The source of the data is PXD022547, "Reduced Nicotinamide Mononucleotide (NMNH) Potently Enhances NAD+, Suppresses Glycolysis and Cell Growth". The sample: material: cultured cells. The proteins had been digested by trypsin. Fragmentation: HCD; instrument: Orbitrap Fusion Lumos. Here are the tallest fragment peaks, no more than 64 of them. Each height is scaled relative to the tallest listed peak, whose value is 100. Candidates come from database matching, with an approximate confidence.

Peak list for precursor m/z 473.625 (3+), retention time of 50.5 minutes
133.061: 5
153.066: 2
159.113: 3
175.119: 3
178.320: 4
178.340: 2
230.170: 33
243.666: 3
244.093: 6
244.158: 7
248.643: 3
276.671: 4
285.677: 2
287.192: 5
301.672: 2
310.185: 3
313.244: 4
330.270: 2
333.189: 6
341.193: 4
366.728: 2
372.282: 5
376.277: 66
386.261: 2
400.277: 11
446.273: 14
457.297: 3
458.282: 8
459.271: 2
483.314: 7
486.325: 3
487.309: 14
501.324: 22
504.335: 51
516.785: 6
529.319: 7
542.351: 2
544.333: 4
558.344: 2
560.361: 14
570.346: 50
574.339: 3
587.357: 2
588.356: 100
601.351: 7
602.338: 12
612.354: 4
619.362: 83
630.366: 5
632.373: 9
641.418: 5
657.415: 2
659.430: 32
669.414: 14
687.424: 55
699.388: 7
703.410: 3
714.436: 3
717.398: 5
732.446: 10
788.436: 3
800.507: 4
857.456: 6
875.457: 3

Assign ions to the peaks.
intact tag at 230.170 | y2-H2O++ at 244.158 | y3-NH3++ at 301.672 | y3++ at 310.185 | y4++ at 366.728 | y1 at 376.277 | y2-H2O at 487.309 | b4 at 574.339 | y3-H2O at 601.351 | y3-NH3 at 602.338 | y3 at 619.362 | a5 at 659.430 | b5-H2O at 669.414 | b5 at 687.424 | y4-H2O at 714.436 | y4 at 732.446 | b6 at 800.507

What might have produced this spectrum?
[TMT6plex]-SSIGLINEK[TMT6plex]
Confidence: 0.90
Probable co-eluting peptide: [TMT6plex]-IDATSASVLASR, charge 3, m/z 473.94; its peaks: y1 at 175.119 | y3 at 333.189 | y4 at 446.273 | b2 at 458.282 | b3 at 529.319 | b4 at 630.366 | y6 at 632.373 | y7 at 703.410 | b5 at 717.398 | b6 at 788.436